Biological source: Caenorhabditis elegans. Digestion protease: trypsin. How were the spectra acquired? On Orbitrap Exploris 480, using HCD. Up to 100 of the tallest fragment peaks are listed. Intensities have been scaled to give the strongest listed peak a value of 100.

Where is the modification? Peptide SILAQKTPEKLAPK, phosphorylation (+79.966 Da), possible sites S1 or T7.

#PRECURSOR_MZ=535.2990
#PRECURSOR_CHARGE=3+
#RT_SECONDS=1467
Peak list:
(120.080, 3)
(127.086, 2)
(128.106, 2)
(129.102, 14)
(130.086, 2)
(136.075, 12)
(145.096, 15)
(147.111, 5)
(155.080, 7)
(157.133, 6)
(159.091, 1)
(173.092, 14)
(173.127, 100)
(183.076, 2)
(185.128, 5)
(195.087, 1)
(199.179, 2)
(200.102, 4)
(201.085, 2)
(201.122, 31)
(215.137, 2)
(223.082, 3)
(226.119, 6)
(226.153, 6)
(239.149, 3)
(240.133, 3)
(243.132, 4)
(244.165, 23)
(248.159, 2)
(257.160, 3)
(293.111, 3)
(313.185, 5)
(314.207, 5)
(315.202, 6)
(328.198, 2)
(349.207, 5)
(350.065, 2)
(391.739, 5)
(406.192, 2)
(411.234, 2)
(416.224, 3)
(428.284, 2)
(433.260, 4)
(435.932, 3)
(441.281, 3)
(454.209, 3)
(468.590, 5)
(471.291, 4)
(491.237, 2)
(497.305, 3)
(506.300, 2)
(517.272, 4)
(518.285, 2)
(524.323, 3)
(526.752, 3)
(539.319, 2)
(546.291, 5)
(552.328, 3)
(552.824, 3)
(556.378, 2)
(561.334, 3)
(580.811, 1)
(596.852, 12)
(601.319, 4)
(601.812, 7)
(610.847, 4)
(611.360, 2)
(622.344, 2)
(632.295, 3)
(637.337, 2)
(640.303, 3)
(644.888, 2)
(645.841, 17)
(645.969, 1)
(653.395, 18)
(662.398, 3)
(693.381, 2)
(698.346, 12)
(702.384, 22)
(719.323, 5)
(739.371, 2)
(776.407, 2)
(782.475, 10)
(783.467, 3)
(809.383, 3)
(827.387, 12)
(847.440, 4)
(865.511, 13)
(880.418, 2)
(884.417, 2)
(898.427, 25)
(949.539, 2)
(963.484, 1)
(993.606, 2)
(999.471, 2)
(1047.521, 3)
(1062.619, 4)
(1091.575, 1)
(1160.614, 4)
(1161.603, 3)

The site is T7, and the peptide is written SILAQKT(+79.97)PEKLAPK. Checked against b2 at 201.122, y11++ at 645.841 and y12++ at 702.384: T7 fits, no fit for S1.

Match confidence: 0.99
Fragment assignments: 173.127 [a2]; 201.122 [b2]; 244.165 [y2]; 702.384 [y12++]; 653.395 [y12-H3PO4++]; 645.841 [y11++]; 129.102 [y1-H2O]; 865.511 [y8-H3PO4]; 596.852 [y11-H3PO4++]; 782.475 [y7]; 601.812 [y10-NH3++]; 315.202 [y3]; 226.153 [y2-H2O]; 157.133 [int. LA-CO]; 314.207 [b3]; 546.291 [y9++]; 313.185 [int. LAQ]; 147.111 [y1]; 391.739 [y7++]; 468.590 [y12+++]; 185.128 [int. LA]; 433.260 [y8-H3PO4++]; 601.319 [y10-H2O++]; 200.102 [int. AQ]; 441.281 [int. LAQK]; 257.160 [int. QK]; 561.334 [y10-H3PO4++]; 497.305 [y9-H3PO4++]; 556.378 [y5]; 428.284 [y4]; 693.381 [y12-H2O++]; 993.606 [y9-H3PO4]; 539.319 [int. PEKLA]; 130.086 [y1-NH3]; 328.198 [int. AQK]; 963.484 [y8]; 1091.575 [y9]